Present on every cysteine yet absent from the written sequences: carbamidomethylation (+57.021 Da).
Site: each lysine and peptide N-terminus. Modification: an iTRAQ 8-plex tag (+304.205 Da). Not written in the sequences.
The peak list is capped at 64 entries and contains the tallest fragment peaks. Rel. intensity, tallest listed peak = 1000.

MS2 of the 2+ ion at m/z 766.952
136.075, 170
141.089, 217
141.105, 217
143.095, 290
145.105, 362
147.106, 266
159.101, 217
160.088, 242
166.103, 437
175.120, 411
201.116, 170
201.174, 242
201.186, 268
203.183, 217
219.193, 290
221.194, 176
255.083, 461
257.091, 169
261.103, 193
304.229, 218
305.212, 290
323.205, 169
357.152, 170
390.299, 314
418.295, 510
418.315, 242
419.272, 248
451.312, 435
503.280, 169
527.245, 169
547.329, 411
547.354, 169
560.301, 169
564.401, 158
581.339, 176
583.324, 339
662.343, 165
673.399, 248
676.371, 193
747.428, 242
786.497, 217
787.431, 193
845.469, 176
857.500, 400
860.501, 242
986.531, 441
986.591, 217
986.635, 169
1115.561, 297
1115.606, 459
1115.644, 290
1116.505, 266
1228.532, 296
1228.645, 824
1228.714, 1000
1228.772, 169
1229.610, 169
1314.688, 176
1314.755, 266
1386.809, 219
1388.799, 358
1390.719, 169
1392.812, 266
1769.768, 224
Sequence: LEEAILGSIGAR
Match confidence: firm, 99%
Alternative assignments: nothing close
Mods: only the fixed ones | Formula: C60[13C]7H117N18[15N]O21 | Matched intensity: 20% | Cleavages seen: 6 of 11 | Protein: Dedicator of cytokinesis 7 (DOCK7, A0ABI8A302) | Organism: Felis catus | Measured neutral mass: 1531.889 Da | Residues the ladder does not order: L6-A11
Explained peaks: y1 175.120 | cleaved tag 305.212 | a1 390.299 | b1 418.295 | b2 547.329 | y7 673.399 | b3 676.371 | b4 747.428 | y8 786.497 | b5 860.501 | y11 1115.606

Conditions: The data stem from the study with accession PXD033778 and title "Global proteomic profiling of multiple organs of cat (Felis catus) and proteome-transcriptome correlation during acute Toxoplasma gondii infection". Species of origin: Felis catus. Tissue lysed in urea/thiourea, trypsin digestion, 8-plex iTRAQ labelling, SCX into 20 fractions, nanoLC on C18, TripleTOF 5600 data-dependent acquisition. The sample: time: 7 days post-infection. Proteolytic enzyme: trypsin. Data were collected on TripleTOF 5600.